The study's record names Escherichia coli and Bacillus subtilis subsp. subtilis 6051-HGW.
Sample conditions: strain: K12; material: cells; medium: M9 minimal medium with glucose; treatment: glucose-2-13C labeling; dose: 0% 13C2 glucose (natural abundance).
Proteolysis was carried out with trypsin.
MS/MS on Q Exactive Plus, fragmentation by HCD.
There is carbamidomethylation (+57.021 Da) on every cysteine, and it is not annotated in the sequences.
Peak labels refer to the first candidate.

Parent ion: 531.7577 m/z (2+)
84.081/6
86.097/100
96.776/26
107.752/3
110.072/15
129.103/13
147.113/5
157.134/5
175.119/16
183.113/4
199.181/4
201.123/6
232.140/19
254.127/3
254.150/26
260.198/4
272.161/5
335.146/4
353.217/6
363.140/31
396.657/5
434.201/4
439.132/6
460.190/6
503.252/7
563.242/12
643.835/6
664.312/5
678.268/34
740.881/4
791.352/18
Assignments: 86.097 imm. L/I, 175.119 y1, 183.113 internal SI-18, 201.123 internal SI, 232.140 y2, 254.150 b3-18, 272.161 b3, 434.201 y4, 563.242 y5, 678.268 y6, 791.352 y7
Proposed peptide: ASIIDESN[+0.9840]GR (confident)
PTMs: deamidation on N8
Share of listed intensity explained: 60%
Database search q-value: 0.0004
Neutral mass: 1061.501 Da
Order taken from the database: A1-I3, S7-N8